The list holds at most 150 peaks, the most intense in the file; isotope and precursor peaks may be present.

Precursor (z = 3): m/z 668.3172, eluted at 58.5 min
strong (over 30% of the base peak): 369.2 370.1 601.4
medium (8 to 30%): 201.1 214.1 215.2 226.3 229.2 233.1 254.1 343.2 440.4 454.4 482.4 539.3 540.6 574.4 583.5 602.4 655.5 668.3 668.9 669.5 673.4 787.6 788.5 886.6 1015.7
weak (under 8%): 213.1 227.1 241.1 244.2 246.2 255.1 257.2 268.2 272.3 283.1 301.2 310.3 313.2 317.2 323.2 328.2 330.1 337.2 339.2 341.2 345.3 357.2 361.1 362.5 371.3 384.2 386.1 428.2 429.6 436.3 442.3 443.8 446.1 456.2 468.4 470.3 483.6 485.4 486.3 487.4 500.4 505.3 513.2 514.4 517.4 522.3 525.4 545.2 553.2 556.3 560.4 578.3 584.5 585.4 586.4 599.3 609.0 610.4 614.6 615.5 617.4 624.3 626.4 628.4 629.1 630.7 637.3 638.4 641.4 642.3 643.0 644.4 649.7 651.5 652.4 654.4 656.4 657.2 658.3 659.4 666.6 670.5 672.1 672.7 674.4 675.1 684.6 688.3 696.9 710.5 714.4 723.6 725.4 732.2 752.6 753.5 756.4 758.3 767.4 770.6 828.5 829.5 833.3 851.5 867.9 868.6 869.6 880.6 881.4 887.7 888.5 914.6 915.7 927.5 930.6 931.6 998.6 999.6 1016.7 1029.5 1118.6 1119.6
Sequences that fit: {"NVSTGDVNVEMNAAPGVDLT": "high"}
Mods: none
Mass error: -0.8 ppm
Bonds covered: 9 of 19
From protein: Keratin, type I cytoskeletal 10 (KRT10, P13645)
Neutral mass: 2001.930 Da
Residues the ladder does not order: N1-V2, T4-D6, M11-A14, P15-D18, L19-T20
Fragment assignments: b2 at 214.1; y2 at 233.1; b3 at 301.2; b6 at 574.4; y6-H2O at 583.5; y6-H2O+i at 584.5; y6 at 601.4; y6+i at 602.4; b7-H2O or y7-NH3 at 655.5; b7 at 673.4; b7+i at 674.4; b8 at 787.6; b9 at 886.6; b9+i at 887.7; b10 at 1015.7; b10+i at 1016.7

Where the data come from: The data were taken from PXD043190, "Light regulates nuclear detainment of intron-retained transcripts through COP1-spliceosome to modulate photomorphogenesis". Sample species: Arabidopsis thaliana. Immunoprecipitation of tagged DCS proteins, on-bead Lys-C/trypsin digestion, StageTip cleanup; Easy-nLC 1200 with a 35 cm C18 column, 75 min gradient; Orbitrap Eclipse DDA with HCD fragmentation and ion-trap MS2. Recorded for this sample: genotype: DCS4 overexpression (Flag tag); treatment: immunoprecipitation bait DCS4 (Flag tag). The proteins underwent trypsin digestion. Fragmentation: HCD. Expect fragment mass errors of up to 0.5 m/z.